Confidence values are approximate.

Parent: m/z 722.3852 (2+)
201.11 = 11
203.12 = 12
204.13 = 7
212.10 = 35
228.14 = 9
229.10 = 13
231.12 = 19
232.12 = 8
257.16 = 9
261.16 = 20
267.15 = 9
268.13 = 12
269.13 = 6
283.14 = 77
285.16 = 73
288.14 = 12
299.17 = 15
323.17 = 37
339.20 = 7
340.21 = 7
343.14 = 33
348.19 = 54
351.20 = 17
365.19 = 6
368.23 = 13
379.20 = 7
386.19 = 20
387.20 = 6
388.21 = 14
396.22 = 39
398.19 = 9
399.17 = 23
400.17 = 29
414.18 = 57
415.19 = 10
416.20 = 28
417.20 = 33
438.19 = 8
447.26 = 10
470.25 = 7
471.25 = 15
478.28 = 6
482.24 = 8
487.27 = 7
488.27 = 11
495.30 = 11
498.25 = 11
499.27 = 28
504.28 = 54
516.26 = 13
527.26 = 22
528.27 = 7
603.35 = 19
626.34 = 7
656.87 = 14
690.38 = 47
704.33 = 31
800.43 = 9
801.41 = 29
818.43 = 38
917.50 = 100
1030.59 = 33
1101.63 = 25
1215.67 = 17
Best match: MPNAIVQSVGVSGGK (confidence 0.99)
Mods: none
Calculated mass: 1442.7551 Da
Precursor mass error: +0.5 ppm
Explained intensity: 54%
Bonds covered: 12 of 14
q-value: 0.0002
Taxon: Rattus norvegicus
Precursor neutral mass: 1442.756 Da
Termini: one end was not made by the enzyme
Stretches of unproven order: G13-K15
Peak assignments: 229.10 = b_2+; 261.16 = y_3+; 283.14 = internal-PNA; 299.17 = internal-NAI; 343.14 = b_3+; 348.19 = y_4+; 386.19 = a_4+; 414.18 = b_4+; 447.26 = y_5+; 499.27 = a_5+; 504.28 = y_6+; 527.26 = b_5+; 603.35 = y_7+; 626.34 = b_6+; 656.87 = y_14++; 690.38 = y_8+; 800.43 = y_9-H2O+; 801.41 = y_9-NH3+; 818.43 = y_9+; 917.50 = y_10+; 1030.59 = y_11+; 1101.63 = y_12+; 1215.67 = y_13+

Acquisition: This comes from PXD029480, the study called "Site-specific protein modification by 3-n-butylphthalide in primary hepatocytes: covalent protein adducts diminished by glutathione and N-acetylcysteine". The sample was obtained from Rattus norvegicus. The proteins had been digested by trypsin. The data come from Q Exactive HF-X.